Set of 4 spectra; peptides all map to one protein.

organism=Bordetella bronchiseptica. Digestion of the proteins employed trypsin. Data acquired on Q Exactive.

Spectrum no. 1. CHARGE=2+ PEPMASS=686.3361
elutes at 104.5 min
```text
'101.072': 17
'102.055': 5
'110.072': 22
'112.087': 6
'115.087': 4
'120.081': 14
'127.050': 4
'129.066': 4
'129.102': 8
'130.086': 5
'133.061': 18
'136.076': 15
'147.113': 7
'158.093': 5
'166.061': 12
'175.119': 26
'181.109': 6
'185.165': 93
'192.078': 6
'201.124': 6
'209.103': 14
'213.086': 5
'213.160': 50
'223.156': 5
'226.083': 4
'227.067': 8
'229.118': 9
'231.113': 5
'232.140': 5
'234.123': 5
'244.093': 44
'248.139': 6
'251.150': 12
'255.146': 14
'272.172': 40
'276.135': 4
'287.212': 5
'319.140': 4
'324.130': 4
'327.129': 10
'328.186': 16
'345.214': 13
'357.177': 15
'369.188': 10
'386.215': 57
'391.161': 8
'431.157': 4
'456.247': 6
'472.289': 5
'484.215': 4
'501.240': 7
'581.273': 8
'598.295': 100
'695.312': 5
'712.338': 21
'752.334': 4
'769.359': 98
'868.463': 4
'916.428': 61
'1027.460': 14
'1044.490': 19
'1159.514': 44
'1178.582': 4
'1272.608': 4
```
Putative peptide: VLDQFGNPDNPR [99%]
Fragment ions: 598.295: y5, 769.359: y7, 185.165: a2, 916.428: y8, 386.215: y3, 213.160: b2, 244.093: int DQ, 1159.514: y10, 272.172: y2, 175.119: y1, 712.338: y6, 1044.490: y9, 101.072: imm. Q, 328.186: b3, 357.177: int LDQ, 255.146: y2-NH3, 120.081: imm. F, 1027.460: y9-NH3, 327.129: int NPD, 369.188: y3-NH3, 229.118: int LD, 581.273: y5-NH3, 391.161: int DQF, 501.240: y4, 248.139: int QF-CO, 112.087: imm. R-NH3, 456.247: b4, 201.124: int LD-CO, 158.093: y1-NH3, 213.086: int PD, 695.312: y6-NH3, 484.215: y4-NH3, 319.140: int FGN, 1272.608: y11, 752.334: y7-NH3, 276.135: int QF

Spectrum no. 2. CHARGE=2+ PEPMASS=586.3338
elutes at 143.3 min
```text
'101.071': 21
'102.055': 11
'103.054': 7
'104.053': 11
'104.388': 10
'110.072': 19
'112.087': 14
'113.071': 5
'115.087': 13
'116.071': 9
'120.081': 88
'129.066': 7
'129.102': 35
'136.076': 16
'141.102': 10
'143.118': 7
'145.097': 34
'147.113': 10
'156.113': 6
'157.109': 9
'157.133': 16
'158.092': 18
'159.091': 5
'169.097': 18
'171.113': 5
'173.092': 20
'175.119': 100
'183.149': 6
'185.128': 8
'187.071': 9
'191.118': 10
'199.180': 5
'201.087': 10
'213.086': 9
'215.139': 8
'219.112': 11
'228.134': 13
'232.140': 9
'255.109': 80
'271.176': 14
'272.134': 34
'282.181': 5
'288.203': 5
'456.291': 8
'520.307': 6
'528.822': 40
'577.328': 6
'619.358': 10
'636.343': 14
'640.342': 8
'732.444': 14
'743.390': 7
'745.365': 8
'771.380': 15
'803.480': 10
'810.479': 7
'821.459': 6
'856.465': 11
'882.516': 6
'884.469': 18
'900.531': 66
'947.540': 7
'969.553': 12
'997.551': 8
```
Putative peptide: DRPALSMILR [99%]
Fragment ions: 175.119: y1, 255.109: b2-NH3, 900.531: y8, 528.822: y9²⁺, 272.134: b2, 169.097: int PA, 158.092: y1-NH3, 884.469: b8, 157.133: int AL-CO, 771.380: b7, 732.444: y6, 271.176: y2-NH3, 112.087: imm. R-NH3, 969.553: a9, 856.465: a8, 104.053: imm. M, 803.480: y7, 619.358: y5, 141.102: int PA-CO, 157.109: y1-H2O, 185.128: int AL, 640.342: b6, 997.551: b9, 743.390: a7, 577.328: p-H2O²⁺, 520.307: y9-NH3²⁺, 882.516: y8-H2O, 282.181: int PAL, 288.203: y2

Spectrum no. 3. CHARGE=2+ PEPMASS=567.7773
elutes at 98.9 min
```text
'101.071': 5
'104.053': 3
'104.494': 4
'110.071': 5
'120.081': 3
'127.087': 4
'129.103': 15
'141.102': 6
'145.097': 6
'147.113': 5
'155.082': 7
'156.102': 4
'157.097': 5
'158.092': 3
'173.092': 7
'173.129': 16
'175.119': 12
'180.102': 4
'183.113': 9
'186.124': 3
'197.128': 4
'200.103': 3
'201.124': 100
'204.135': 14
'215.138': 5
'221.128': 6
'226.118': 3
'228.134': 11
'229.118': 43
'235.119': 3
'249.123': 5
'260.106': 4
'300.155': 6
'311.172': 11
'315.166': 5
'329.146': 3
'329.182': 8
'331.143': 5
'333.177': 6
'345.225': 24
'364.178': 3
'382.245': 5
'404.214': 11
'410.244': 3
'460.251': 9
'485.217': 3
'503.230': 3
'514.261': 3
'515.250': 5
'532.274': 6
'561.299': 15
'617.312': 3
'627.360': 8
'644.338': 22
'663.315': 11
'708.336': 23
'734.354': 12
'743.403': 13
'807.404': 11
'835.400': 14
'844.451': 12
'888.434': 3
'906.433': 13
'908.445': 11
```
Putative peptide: DLATAMQAEGK [99%]
Fragment ions: 201.124: a2, 229.118: b2, 129.103: y1-H2O, 835.400: y8, 204.135: y2, 906.433: y9, 734.354: y7, 663.315: y6, 404.214: y4, 173.092: int AT, 155.082: int AT-H2O, 300.155: b3, 145.097: int AT-CO, 333.177: y3, 532.274: y5, 315.166: y3-H2O, 331.143: int AMQ, 101.071: imm. Q, 147.113: y1, 515.250: y5-NH3, 260.106: int MQ, 104.053: imm. M, 186.124: y2-H2O, 329.146: int QAE, 514.261: y5-H2O, 200.103: int QA

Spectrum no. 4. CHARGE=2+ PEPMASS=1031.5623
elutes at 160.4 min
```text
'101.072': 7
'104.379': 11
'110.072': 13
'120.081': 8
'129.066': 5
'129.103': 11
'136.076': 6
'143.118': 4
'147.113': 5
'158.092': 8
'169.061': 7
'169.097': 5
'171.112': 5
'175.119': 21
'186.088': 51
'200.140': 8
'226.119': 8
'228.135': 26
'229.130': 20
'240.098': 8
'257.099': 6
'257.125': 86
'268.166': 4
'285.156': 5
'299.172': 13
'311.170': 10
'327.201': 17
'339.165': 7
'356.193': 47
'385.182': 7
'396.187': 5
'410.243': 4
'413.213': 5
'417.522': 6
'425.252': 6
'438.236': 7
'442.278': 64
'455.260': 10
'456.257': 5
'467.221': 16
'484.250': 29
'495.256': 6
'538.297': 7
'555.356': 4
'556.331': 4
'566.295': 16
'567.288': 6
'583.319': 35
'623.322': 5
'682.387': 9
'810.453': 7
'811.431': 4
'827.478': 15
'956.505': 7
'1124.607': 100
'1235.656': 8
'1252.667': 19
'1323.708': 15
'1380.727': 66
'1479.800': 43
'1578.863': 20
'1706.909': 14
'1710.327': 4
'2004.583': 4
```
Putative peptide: NAAVQVVGAQPAEGSQIPGIR [90%]
Fragment ions: 1124.607: y11, 257.125: b3, 1380.727: y14, 442.278: y4, 186.088: b2, 356.193: b4, 1479.800: y15, 583.319: b6, 484.250: b5, 228.135: int VQ, 175.119: y1, 229.130: a3, 1578.863: y16, 1252.667: y12, 327.201: int VQV, 566.295: b6-NH3, 467.221: b5-NH3, 1323.708: y13, 827.478: y8, 1706.909: y17, 299.172: int AVQ, 682.387: b7, 158.092: a2, 1235.656: b13, 240.098: b3-NH3, 200.140: int VQ-CO, 226.119: int QP, 339.165: b4-NH3, 101.072: imm. Q, 810.453: b9, 169.061: b2-NH3, 956.505: y9, 425.252: y4-NH3, 169.097: int PA, 456.257: a5, 129.066: int GA, 171.112: int AV, 555.356: y5, 143.118: int AV-CO, 268.166: int IPG

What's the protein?
Cysteine synthase (cysM, A0ABR4RA02).

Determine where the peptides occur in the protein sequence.
DRPALSMILR (51-60), DLATAMQAEGK (134-144), VLDQFGNPDNPR (147-158), NAAVQVVGAQPAEGSQIPGIR (200-220).

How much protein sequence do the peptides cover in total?
54 of 303 residues; coverage 18%.